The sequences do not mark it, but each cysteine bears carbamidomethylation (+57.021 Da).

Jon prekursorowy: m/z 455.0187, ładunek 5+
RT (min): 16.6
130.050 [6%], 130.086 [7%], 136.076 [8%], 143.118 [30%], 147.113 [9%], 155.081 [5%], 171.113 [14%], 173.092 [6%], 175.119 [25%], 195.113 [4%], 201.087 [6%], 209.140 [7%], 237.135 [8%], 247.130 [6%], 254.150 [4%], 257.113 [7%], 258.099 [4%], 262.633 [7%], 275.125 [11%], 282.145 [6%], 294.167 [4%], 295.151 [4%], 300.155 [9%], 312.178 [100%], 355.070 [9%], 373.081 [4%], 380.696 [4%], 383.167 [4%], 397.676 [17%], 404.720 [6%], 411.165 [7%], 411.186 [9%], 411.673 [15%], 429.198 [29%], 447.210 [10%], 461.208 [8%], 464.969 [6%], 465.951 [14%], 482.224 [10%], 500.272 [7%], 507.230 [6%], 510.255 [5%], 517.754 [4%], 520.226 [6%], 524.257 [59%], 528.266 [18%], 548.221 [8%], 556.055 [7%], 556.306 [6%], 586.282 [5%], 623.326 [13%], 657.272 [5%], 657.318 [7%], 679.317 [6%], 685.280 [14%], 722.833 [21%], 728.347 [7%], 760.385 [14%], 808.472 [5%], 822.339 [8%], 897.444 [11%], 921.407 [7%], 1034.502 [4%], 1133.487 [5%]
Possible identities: {"(+42.01)-KEEVEAVSGEHHHHVPDHR": 0.99}
Mods: acetylation on the N-terminus
Intensity explained: 68%
Cleavages seen: 15 of 18
From protein: Sarcoplasmic reticulum histidine-rich calcium-binding protein (HRC, P23327)
Protein positions: 326-344
Observed mass: 2270.057 Da
Fragment assignments: 312.178 is y2, 524.257 is y4, 143.118 is a1, 429.198 is b3, 175.119 is y1, 722.833 is y12(2+), 528.266 is b4, 760.385 is y6, 171.113 is b1, 623.326 is y5, 897.444 is y7, 275.125 is internal HH, 482.224 is y12(3+), 411.186 is b3-H2O, 300.155 is b2, 237.135 is internal HV, 262.633 is y4(2+), 209.140 is internal HV-CO, 500.272 is a4, 728.347 is b6, 411.165 is internal SGEH, 679.317 is y11(2+), 173.092 is internal EA-CO, 247.130 is internal HH-CO, 201.087 is internal EA, 282.145 is b2-H2O, 507.230 is y4-NH3, 510.255 is b4-H2O, 586.282 is y9(2+), 295.151 is y2-NH3, 517.754 is y8(2+), 1034.502 is y8, 294.167 is y2-H2O, 380.696 is y6(2+)

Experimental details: Sample organism: Homo sapiens. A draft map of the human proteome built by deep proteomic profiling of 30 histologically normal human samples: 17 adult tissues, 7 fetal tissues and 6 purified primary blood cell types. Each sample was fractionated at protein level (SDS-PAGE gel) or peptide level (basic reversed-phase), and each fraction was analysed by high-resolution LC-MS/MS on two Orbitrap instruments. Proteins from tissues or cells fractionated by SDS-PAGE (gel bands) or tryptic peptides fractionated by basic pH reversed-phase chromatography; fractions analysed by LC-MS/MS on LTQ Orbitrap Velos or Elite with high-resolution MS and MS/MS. Sample details: clinical group: histologically normal; time: fetal; material: heart; extract: SDS-PAGE gel protein fractionation; method: gel fractionation, LTQ Orbitrap Velos; fraction: 10. The protease used was trypsin. How were the ions fragmented? By HCD.